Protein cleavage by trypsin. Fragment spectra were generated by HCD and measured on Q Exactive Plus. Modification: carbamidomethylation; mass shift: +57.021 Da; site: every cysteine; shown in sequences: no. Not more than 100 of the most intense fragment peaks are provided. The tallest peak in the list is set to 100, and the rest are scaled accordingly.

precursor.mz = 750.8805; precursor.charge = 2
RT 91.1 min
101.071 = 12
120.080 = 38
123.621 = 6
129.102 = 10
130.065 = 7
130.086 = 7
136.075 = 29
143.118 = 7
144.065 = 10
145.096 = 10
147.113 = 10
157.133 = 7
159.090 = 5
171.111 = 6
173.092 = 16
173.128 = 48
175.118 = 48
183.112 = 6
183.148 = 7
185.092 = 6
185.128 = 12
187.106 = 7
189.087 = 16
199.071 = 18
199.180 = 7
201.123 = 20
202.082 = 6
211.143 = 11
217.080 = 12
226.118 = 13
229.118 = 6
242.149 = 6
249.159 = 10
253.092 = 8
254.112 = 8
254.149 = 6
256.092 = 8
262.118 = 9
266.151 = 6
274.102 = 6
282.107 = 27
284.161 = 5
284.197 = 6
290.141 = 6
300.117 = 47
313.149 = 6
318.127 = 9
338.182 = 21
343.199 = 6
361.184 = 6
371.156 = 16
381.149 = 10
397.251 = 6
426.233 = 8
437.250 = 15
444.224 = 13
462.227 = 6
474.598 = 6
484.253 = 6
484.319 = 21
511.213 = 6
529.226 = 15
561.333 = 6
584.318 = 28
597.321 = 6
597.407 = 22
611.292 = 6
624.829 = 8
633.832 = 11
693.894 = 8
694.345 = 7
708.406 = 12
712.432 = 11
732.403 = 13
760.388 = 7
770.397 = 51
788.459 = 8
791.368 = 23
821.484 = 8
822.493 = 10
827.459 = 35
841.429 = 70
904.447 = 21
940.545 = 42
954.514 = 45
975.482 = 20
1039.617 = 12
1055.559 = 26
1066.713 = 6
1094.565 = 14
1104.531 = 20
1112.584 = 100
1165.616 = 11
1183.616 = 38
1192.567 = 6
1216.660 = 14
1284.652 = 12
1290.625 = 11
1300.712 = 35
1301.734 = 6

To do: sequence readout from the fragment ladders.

The neutral mass of the precursor (m/z 750.8805, 2+) is 1499.746 Da.

Reading from the C-terminal end, the y series starts at water plus a proton (19.018):
y1 175.118: +156.100 = R
y2 338.182: +163.064 = Y
y3 437.250: +99.068 = V
y4 584.318: +147.068 = F
y5 770.397: +186.079 = W
y6 841.429: +71.032 = A
y7 954.514: +113.085 = L/I
y8 1055.559: +101.045 = T
y9 1112.584: +57.025 = G
y10 1183.616: +71.032 = A
y11 1284.652: +101.036 = T
Whole peptide (MH+) minus the last y ion: 216.10 = residues not identified by this step

Stepping through the b ions from the N-terminus, beginning from a proton (1.007):
b2 217.080: +216.073 = a gap that could be D + T, or E + S
b3 318.127: +101.047 = T

The steps fix [216.073]TAGTLAWFVYR, where a mass stands for residues that they leave open. I and L are not distinguished.

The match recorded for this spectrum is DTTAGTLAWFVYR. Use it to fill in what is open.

216.073 Da is DT, whose residues add up to 216.075.
Whole peptide: calculated 1499.741 Da, measured 1499.746.

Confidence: 99%
Annotation: y(1) 175.12, y(2) 338.18, y(3) 437.25, y(4) 584.32, y(5) 770.40, y(6) 841.43, y(7) 954.51, y(8) 1055.56, y(9) 1112.58, y(10) 1183.62, y(11) 1284.65, b(2) 217.08, b(3) 318.13, y(9)-H2O 1094.57, y(10)-H2O 1165.62, y(11)-H2O^2 633.83, b(2)-H2O 199.07, b(3)-H2O 300.12, b(4)-H2O 371.16, b(6)-H2O 529.23, a(2) 189.09, internal TA-CO 145.10, internal LA-CO 157.13, internal TA 173.09, internal LA 185.13, imm F 120.08, imm Y 136.08, imm W 159.09